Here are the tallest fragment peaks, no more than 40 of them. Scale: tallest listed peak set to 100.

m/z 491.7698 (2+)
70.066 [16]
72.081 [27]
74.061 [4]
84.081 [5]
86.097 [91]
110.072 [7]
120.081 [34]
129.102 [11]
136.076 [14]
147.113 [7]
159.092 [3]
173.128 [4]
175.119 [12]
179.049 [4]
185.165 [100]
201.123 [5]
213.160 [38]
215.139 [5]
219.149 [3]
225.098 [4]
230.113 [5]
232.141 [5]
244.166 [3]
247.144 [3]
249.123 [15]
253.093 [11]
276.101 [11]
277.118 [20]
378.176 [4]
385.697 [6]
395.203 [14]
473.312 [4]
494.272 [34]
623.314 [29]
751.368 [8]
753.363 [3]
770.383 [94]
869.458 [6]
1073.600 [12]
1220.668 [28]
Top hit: LVFEVYGR
Estimated probability: 0.99
Close rivals: nothing close
PTMs: none | Chemical formula: C47H71N11O12 | Monoisotopic mass: 981.5284 Da | Precursor mass error: -3.4 ppm | Explained intensity: 78% | Bond coverage: 7 of 7 | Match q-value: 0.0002 | Neutral mass: 981.525 Da | Stretches of unproven order: none
Ions assigned:
175.12: y1
232.14: y2
395.20: y3
494.27: y4
623.31: y5
770.38: y6
385.70: y6(2+)
869.46: y7
213.16: b2
378.18: y3-17
753.36: y6-17
185.17: a2
219.15: VF-28 internal
247.14: VF internal
249.12: FE-28 internal
277.12: FE internal
72.08: imm. V
86.10: imm. L/I
120.08: imm. F
136.08: imm. Y

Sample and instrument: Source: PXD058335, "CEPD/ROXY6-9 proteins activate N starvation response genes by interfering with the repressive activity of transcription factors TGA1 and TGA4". Source organism: Arabidopsis thaliana. Recorded for this sample: strain: Col-0; material: root; treatment: biotin 150 µM, 1 h; extract: streptavidin pull-down of biotinylated proteins. Enzymatic digestion was performed using trypsin. Note that the instrument was Q Exactive HF. Peaks come from MaxQuant's processed lists, in which most multiply charged fragments are given as 1+.